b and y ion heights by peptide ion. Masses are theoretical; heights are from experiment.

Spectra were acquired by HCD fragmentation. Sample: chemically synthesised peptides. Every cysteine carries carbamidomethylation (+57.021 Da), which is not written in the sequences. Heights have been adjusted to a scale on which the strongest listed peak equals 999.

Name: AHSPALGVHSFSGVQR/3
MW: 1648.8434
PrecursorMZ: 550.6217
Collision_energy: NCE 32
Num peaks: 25
175.119 90 y(1)
209.103 999 b(2)
296.135 330 b(3)
303.178 30 y(2)
435.733 40 b(9)^2
459.233 260 y(8)^2
464.225 20 b(5)
479.249 20 b(10)^2
508.767 20 y(9)^2
537.278 100 y(10)^2
546.299 170 y(5)
577.309 10 b(6)
593.820 180 y(11)^2
629.339 100 y(12)^2
634.331 70 b(7)
677.865 689 y(13)^2
693.368 250 y(6)
721.381 589 y(14)^2
733.399 90 b(8)
780.400 589 y(7)
917.459 400 y(8)
1016.527 50 y(9)
1073.549 180 y(10)
1186.633 50 y(11)
1257.670 30 y(12)

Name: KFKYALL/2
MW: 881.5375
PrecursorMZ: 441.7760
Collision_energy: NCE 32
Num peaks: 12
132.102 999 y(1)
245.186 482 y(2)
276.171 322 b(2)
319.687 80 b(5)^2
376.229 126 b(6)^2
404.266 149 b(3)
479.286 46 y(4)
567.329 69 b(4)
607.381 218 y(5)
638.366 551 b(5)
751.450 379 b(6)
754.450 299 y(6)

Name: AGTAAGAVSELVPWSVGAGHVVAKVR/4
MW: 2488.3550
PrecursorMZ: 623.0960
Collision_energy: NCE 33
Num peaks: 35
175.119 50 y(1)
230.114 30 b(3)
274.187 20 y(2)
301.151 20 b(4)
372.188 50 b(5)
402.282 20 y(3)
404.761 30 y(7)^2
433.272 30 y(8)^2
468.791 20 y(9)^2
473.319 70 y(4)
488.281 400 y(14)^3
497.301 130 y(10)^2
500.246 50 b(7)
521.304 20 y(15)^3
546.835 110 y(11)^2
572.388 140 y(5)
590.352 450 y(12)^2
599.315 70 b(8)
671.456 90 y(6)
683.391 260 y(13)^2
686.347 20 b(9)
731.917 999 y(14)^2
781.452 60 y(15)^2
808.515 40 y(7)
815.389 90 b(10)
837.994 10 y(16)^2
865.537 90 y(8)
928.473 90 b(11)
936.574 40 y(9)
946.031 20 y(18)^2
993.595 170 y(10)
1027.542 20 b(12)
1092.664 40 y(11)
1179.696 120 y(12)
1462.828 20 y(14)

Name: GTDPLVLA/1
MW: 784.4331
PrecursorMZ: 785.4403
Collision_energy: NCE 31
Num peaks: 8
203.139 30 y(2)
274.103 90 b(3)
302.207 50 y(3)
371.156 340 b(4)
484.240 450 b(5)
512.344 180 y(5)
583.309 999 b(6)
696.393 350 b(7)

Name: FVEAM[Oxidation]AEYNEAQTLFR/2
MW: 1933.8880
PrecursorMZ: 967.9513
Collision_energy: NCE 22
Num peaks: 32
175.119 440 y(1)
247.144 470 b(2)
322.187 809 y(2)
376.187 470 b(3)
435.271 430 y(3)
447.224 470 b(4)
536.319 859 y(4)
594.259 579 b(5)
664.378 519 y(5)
665.296 460 b(6)
671.325 10 y(11)^2
735.415 599 y(6)
744.843 150 y(12)^2
780.362 350 y(13)^2
794.339 599 b(7)
844.883 519 y(14)^2
864.457 400 y(7)
894.417 70 y(15)^2
957.402 380 b(8)
978.500 929 y(8)
1071.445 120 b(9)
1141.564 999 y(9)
1200.488 190 b(10)
1270.606 669 y(10)
1341.643 759 y(11)
1399.583 170 b(12)
1488.679 360 y(12)
1500.631 70 b(13)
1559.716 220 y(13)
1613.715 90 b(14)
1688.758 90 y(14)
1760.784 50 b(15)

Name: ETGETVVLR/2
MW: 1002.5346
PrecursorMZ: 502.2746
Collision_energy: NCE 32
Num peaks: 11
175.119 300 y(1)
231.098 100 b(2)
288.119 110 b(3)
288.203 280 y(2)
294.197 10 y(5)^2
387.271 679 y(3)
486.340 490 y(4)
587.388 999 y(5)
716.430 140 y(6)
773.452 899 y(7)
874.499 80 y(8)